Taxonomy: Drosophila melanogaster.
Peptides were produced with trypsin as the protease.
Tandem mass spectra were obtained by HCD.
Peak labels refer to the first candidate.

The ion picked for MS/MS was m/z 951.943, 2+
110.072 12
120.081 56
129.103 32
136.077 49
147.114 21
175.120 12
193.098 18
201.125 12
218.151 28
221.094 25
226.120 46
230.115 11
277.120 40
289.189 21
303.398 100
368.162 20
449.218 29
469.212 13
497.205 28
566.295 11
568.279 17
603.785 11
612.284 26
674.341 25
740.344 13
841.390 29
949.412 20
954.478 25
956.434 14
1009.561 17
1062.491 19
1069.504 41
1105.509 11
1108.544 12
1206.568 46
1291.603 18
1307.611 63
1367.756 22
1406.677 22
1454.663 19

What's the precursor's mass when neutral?
1901.871 Da, obtained as 2 × (m/z − 1.00728).

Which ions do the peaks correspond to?
y1 147.114
y2 218.151
y3 289.189
y4 449.218
y5 612.284
y6 740.344
y7 841.390
y8 954.478
y9 1069.504
y10 1206.568
y10++ 603.785
y11 1307.611
y12 1406.677
b2 221.094
b3 368.162
b4 497.205
b8 949.412
b9 1062.491
b11 1291.603
b12 1454.663
y1-H2O 129.103
y2-NH3 201.125
a2 193.098
a4 469.212
internal TQ 230.115
internal FE 277.120
imm H 110.072
imm F 120.081
imm Y 136.077

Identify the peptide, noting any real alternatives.
1. GYFEVTHDITQYC(cam)AAK (0.99)

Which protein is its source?
Catalase (Cat, P17336), residues 81 to 96.